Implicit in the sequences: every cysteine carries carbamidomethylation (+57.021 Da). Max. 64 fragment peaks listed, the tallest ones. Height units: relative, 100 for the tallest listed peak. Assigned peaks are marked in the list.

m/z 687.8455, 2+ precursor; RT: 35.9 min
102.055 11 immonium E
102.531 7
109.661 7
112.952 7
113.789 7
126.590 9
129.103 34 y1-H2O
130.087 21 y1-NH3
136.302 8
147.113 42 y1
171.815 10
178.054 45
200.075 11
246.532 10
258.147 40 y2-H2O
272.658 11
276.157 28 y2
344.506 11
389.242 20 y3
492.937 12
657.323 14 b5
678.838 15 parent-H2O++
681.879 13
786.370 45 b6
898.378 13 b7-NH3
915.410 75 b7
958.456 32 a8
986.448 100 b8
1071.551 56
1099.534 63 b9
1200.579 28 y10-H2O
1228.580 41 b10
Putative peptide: RLEEEQ(deam)EALEK
Estimated confidence: secure
Other candidates: none found
Mods: deamidation on Q6 | Mass error: +6.5 ppm | Cleavages seen: 6 of 10 | Neutral mass: 1373.676 Da

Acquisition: Cleaved with trypsin. For these measurements the instrument was Orbitrap Fusion Lumos and fragmentation was done by HCD.